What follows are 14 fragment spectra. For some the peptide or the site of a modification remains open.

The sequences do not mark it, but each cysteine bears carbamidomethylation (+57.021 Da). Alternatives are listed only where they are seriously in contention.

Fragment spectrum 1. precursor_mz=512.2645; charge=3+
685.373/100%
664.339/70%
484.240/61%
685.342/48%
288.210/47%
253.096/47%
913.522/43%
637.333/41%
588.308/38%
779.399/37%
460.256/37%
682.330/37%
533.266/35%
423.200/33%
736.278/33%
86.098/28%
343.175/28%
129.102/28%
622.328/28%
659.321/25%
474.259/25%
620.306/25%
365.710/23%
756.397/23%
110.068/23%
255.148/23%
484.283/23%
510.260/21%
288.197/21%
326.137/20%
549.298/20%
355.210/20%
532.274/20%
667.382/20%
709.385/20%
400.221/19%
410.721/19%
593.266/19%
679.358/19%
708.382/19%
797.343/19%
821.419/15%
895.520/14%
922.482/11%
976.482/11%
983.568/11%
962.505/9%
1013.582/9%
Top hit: SPDLAPTPAPQSTPR
Probability correct: 0.80
Next best: none
Explained peaks:
685.373/100% = y6
664.339/70% = b7-H2O
484.240/61% = b5
685.342/48% = unassigned
288.210/47% = unassigned
253.096/47% = unassigned
913.522/43% = unassigned
637.333/41% = unassigned
588.308/38% = y5
779.399/37% = b8
460.256/37% = y4
682.330/37% = b7
533.266/35% = unassigned
423.200/33% = unassigned
736.278/33% = unassigned
86.098/28% = imm L/I
343.175/28% = unassigned
129.102/28% = unassigned
622.328/28% = unassigned
659.321/25% = unassigned
474.259/25% = unassigned
620.306/25% = unassigned
365.710/23% = unassigned
756.397/23% = y7
110.068/23% = unassigned
255.148/23% = y2-NH3
484.283/23% = unassigned
510.260/21% = unassigned
288.197/21% = unassigned
326.137/20% = unassigned
549.298/20% = unassigned
355.210/20% = y3-H2O
532.274/20% = unassigned
667.382/20% = unassigned
709.385/20% = unassigned
400.221/19% = unassigned
410.721/19% = unassigned
593.266/19% = unassigned
679.358/19% = unassigned
708.382/19% = unassigned
797.343/19% = unassigned
821.419/15% = unassigned
895.520/14% = unassigned
922.482/11% = unassigned
976.482/11% = unassigned
983.568/11% = unassigned
962.505/9% = unassigned
1013.582/9% = unassigned

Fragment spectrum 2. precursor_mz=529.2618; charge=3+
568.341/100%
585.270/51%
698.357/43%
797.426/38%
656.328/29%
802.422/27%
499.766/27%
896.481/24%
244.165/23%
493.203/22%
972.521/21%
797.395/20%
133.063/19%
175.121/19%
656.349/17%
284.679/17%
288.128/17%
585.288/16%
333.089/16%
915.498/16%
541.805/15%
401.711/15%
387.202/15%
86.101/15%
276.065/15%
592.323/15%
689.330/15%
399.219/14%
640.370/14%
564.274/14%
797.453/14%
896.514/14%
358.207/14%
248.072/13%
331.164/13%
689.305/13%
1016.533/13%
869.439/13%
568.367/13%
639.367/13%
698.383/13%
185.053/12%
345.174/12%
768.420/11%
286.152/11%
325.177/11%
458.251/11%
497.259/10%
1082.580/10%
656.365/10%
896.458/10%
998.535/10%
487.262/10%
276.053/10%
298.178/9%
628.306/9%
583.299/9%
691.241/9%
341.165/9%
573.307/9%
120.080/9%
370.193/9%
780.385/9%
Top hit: YTPDGHLALMSQPR
Probability correct: 0.30
Next best: none
Explained peaks:
568.341/100% = unassigned
585.270/51% = unassigned
698.357/43% = unassigned
797.426/38% = unassigned
656.328/29% = unassigned
802.422/27% = y7
499.766/27% = unassigned
896.481/24% = unassigned
244.165/23% = unassigned
493.203/22% = unassigned
972.521/21% = unassigned
797.395/20% = unassigned
133.063/19% = unassigned
175.121/19% = y1
656.349/17% = unassigned
284.679/17% = unassigned
288.128/17% = unassigned
585.288/16% = unassigned
333.089/16% = unassigned
915.498/16% = y8
541.805/15% = unassigned
401.711/15% = y7^2+
387.202/15% = unassigned
86.101/15% = unassigned
276.065/15% = unassigned
592.323/15% = unassigned
689.330/15% = unassigned
399.219/14% = unassigned
640.370/14% = unassigned
564.274/14% = unassigned
797.453/14% = unassigned
896.514/14% = unassigned
358.207/14% = unassigned
248.072/13% = unassigned
331.164/13% = unassigned
689.305/13% = unassigned
1016.533/13% = unassigned
869.439/13% = unassigned
568.367/13% = unassigned
639.367/13% = unassigned
698.383/13% = unassigned
185.053/12% = unassigned
345.174/12% = unassigned
768.420/11% = unassigned
286.152/11% = unassigned
325.177/11% = unassigned
458.251/11% = y8^2+
497.259/10% = unassigned
1082.580/10% = unassigned
656.365/10% = unassigned
896.458/10% = unassigned
998.535/10% = unassigned
487.262/10% = y4
276.053/10% = unassigned
298.178/9% = unassigned
628.306/9% = unassigned
583.299/9% = unassigned
691.241/9% = unassigned
341.165/9% = unassigned
573.307/9% = unassigned
120.080/9% = unassigned
370.193/9% = unassigned
780.385/9% = unassigned

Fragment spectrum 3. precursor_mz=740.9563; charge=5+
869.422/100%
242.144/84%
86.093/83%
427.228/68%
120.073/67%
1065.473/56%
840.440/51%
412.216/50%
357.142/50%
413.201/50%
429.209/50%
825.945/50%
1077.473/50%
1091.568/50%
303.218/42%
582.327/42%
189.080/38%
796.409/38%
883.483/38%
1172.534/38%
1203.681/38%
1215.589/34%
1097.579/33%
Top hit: unassigned

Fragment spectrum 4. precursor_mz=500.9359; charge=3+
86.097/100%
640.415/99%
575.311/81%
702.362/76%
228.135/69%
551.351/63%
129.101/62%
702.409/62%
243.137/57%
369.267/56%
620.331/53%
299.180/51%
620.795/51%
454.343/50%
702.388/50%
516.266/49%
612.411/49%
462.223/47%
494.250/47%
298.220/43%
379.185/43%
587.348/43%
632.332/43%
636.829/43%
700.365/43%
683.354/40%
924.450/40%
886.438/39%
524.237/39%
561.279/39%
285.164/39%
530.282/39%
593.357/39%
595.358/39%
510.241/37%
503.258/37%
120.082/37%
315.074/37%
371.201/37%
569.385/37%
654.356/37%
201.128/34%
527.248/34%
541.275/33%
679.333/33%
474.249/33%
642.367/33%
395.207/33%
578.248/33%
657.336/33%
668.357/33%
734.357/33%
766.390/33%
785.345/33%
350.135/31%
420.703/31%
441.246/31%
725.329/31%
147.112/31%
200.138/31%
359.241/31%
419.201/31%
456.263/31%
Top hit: no reliable match

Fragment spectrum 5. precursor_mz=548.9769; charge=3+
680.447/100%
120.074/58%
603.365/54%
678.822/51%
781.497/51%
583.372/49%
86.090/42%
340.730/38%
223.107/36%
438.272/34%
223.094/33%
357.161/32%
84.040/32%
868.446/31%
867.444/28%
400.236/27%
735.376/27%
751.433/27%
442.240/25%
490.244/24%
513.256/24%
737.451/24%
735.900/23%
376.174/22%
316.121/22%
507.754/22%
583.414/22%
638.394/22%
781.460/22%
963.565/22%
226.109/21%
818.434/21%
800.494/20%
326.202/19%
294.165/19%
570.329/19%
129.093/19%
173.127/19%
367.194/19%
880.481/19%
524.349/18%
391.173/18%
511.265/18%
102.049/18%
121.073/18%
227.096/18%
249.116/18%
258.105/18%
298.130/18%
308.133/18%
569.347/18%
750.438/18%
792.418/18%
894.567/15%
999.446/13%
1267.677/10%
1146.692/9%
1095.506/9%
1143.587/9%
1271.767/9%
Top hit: IPQVLSQEFTELLK
Probability correct: 0.55
Next best: none
Explained peaks:
680.447/100% = unassigned
120.074/58% = unassigned
603.365/54% = y5
678.822/51% = unassigned
781.497/51% = unassigned
583.372/49% = unassigned
86.090/42% = unassigned
340.730/38% = unassigned
223.107/36% = unassigned
438.272/34% = b4
223.094/33% = unassigned
357.161/32% = unassigned
84.040/32% = unassigned
868.446/31% = unassigned
867.444/28% = unassigned
400.236/27% = unassigned
735.376/27% = unassigned
751.433/27% = unassigned
442.240/25% = unassigned
490.244/24% = unassigned
513.256/24% = unassigned
737.451/24% = unassigned
735.900/23% = unassigned
376.174/22% = unassigned
316.121/22% = unassigned
507.754/22% = unassigned
583.414/22% = unassigned
638.394/22% = b6
781.460/22% = unassigned
963.565/22% = unassigned
226.109/21% = unassigned
818.434/21% = unassigned
800.494/20% = unassigned
326.202/19% = unassigned
294.165/19% = unassigned
570.329/19% = unassigned
129.093/19% = unassigned
173.127/19% = unassigned
367.194/19% = unassigned
880.481/19% = unassigned
524.349/18% = unassigned
391.173/18% = unassigned
511.265/18% = unassigned
102.049/18% = unassigned
121.073/18% = unassigned
227.096/18% = unassigned
249.116/18% = unassigned
258.105/18% = unassigned
298.130/18% = unassigned
308.133/18% = unassigned
569.347/18% = unassigned
750.438/18% = y6
792.418/18% = unassigned
894.567/15% = unassigned
999.446/13% = unassigned
1267.677/10% = unassigned
1146.692/9% = unassigned
1095.506/9% = unassigned
1143.587/9% = b10
1271.767/9% = unassigned

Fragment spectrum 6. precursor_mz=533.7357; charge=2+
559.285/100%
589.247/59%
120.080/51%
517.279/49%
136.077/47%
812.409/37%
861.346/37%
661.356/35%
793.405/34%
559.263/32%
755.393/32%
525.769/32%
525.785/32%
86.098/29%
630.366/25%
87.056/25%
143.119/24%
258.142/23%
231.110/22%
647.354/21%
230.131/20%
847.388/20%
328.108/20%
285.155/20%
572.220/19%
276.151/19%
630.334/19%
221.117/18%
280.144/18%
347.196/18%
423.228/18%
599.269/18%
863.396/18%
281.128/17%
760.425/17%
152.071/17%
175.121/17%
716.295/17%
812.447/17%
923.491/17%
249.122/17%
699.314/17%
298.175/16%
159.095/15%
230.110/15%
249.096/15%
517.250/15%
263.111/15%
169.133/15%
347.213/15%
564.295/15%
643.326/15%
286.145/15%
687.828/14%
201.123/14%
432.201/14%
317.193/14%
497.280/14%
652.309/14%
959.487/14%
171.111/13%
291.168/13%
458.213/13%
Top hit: no peptide assigned

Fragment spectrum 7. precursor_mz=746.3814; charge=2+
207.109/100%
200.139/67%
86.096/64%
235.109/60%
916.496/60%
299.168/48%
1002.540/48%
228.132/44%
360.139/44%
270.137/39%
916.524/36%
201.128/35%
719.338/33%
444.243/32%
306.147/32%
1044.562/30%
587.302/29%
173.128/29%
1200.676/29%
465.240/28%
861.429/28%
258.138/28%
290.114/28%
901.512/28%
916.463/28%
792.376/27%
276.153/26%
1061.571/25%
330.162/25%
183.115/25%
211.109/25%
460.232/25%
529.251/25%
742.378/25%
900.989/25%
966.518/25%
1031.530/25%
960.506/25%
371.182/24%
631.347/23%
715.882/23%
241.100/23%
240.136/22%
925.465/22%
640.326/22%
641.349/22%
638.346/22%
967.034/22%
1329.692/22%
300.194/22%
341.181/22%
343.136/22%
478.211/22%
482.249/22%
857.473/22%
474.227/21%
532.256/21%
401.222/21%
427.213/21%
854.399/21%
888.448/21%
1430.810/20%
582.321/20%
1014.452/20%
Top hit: unassigned

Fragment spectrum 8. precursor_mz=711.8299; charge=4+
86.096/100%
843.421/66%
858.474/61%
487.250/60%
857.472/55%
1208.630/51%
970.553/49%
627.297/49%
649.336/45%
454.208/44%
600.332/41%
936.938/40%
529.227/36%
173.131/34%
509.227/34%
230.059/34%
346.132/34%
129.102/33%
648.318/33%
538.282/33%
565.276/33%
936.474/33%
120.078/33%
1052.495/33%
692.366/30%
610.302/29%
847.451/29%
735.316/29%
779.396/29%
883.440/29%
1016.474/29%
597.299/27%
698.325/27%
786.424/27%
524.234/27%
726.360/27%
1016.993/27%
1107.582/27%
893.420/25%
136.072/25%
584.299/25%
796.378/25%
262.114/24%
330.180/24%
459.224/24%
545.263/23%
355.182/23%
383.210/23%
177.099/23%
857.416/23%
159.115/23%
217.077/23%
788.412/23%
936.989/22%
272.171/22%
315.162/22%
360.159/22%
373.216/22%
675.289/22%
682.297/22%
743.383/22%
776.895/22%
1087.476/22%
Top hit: unidentified

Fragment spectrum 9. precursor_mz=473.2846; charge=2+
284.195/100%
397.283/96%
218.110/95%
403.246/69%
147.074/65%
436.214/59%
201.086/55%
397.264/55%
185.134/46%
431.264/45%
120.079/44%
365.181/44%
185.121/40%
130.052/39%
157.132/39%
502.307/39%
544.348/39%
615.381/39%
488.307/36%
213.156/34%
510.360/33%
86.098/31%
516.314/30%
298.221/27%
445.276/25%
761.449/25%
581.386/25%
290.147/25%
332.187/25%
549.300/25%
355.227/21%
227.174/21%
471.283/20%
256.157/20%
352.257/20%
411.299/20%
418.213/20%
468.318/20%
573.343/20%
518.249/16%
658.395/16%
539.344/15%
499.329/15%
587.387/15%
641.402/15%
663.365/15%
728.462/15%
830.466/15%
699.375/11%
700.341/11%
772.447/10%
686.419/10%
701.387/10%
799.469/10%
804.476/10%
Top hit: unidentified

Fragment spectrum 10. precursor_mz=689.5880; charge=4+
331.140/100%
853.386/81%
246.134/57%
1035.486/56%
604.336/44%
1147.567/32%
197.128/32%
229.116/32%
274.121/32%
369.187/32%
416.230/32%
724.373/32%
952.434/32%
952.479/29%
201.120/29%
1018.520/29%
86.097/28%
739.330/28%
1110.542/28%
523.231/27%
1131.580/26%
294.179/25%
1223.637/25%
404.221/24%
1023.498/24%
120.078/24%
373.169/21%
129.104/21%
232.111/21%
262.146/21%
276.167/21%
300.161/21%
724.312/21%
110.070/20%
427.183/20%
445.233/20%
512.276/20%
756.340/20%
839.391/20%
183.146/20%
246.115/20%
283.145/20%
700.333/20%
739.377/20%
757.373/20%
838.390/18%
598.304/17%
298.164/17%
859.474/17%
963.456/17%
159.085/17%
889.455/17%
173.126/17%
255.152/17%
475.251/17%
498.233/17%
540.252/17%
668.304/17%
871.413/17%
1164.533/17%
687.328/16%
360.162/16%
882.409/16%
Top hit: no peptide assigned

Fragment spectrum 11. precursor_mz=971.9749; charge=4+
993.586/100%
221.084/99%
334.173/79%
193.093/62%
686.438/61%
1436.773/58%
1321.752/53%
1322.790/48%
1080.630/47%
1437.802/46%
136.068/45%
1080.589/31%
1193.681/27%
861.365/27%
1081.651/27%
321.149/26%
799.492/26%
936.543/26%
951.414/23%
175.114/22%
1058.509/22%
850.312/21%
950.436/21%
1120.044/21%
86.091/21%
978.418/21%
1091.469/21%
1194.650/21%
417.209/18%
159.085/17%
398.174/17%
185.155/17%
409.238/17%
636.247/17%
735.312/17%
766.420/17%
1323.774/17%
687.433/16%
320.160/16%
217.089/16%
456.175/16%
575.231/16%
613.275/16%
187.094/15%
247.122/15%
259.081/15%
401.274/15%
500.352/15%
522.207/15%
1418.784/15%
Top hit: unidentified

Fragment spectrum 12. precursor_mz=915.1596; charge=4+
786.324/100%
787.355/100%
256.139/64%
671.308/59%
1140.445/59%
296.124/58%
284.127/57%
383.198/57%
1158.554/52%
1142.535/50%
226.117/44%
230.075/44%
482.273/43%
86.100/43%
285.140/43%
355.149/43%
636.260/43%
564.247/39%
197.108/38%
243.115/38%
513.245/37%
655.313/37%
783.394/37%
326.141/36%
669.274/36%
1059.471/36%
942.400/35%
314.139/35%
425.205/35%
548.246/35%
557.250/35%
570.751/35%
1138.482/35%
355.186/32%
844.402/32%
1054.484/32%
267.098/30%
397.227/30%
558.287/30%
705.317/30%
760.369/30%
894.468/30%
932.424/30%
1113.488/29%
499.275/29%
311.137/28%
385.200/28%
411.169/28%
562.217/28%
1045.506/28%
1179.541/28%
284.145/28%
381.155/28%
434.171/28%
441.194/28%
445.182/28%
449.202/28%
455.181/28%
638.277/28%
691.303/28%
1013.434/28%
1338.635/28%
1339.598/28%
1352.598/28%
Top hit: not identified

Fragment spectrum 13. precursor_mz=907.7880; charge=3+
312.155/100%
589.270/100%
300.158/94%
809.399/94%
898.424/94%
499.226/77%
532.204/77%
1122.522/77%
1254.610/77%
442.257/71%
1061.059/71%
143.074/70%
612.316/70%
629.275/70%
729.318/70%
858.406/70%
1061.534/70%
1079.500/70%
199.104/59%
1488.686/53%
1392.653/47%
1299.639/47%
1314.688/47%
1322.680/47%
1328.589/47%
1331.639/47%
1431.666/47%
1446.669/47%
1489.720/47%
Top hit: no reliable match

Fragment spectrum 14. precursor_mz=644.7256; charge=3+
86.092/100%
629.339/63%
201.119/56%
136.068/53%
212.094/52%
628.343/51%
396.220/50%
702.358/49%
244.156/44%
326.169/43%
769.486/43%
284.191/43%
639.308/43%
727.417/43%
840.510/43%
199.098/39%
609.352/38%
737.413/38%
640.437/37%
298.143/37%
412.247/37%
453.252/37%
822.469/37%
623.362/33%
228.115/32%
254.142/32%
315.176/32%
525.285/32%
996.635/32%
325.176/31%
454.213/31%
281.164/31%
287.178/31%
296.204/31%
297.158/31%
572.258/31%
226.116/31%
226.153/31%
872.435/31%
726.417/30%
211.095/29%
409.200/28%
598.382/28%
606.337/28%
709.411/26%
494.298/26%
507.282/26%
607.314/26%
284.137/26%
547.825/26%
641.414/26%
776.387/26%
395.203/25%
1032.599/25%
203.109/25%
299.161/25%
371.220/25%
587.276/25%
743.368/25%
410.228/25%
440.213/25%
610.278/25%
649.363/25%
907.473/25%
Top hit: MNILGLVVFAIVFGVALR
Probability correct: 0.50
Next best: VTIAQGGVLPNIQAVLLPK isolated at M+1 (0.15)
The fragments do not clearly separate these candidates.
Explained peaks for the leading candidate:
86.092/100% = unassigned
629.339/63% = unassigned
201.119/56% = unassigned
136.068/53% = unassigned
212.094/52% = unassigned
628.343/51% = unassigned
396.220/50% = unassigned
702.358/49% = unassigned
244.156/44% = unassigned
326.169/43% = unassigned
769.486/43% = unassigned
284.191/43% = unassigned
639.308/43% = unassigned
727.417/43% = unassigned
840.510/43% = b8
199.098/39% = unassigned
609.352/38% = unassigned
737.413/38% = unassigned
640.437/37% = unassigned
298.143/37% = unassigned
412.247/37% = unassigned
453.252/37% = unassigned
822.469/37% = unassigned
623.362/33% = unassigned
228.115/32% = unassigned
254.142/32% = unassigned
315.176/32% = unassigned
525.285/32% = unassigned
996.635/32% = unassigned
325.176/31% = unassigned
454.213/31% = unassigned
281.164/31% = unassigned
287.178/31% = unassigned
296.204/31% = unassigned
297.158/31% = unassigned
572.258/31% = unassigned
226.116/31% = unassigned
226.153/31% = unassigned
872.435/31% = unassigned
726.417/30% = unassigned
211.095/29% = unassigned
409.200/28% = unassigned
598.382/28% = unassigned
606.337/28% = unassigned
709.411/26% = unassigned
494.298/26% = unassigned
507.282/26% = unassigned
607.314/26% = unassigned
284.137/26% = unassigned
547.825/26% = unassigned
641.414/26% = unassigned
776.387/26% = unassigned
395.203/25% = unassigned
1032.599/25% = unassigned
203.109/25% = unassigned
299.161/25% = unassigned
371.220/25% = unassigned
587.276/25% = unassigned
743.368/25% = unassigned
410.228/25% = unassigned
440.213/25% = unassigned
610.278/25% = unassigned
649.363/25% = unassigned
907.473/25% = unassigned

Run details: Sample source (organism): Homo sapiens. One-shot shotgun proteome profiling of a human induced pluripotent stem cell line without prefractionation, using a long monolithic silica C18 capillary column and a long gradient. Measurements were made in triplicate to build a customised protein database. Tryptic digest of 4 µg cell lysate injected directly onto a 2 m, 100 µm i.d. monolithic silica C18 capillary column; 8 h gradient at 500 nL/min; TripleTOF 5600. The enzyme used for digestion was trypsin. Instrument for these spectra: TripleTOF 5600.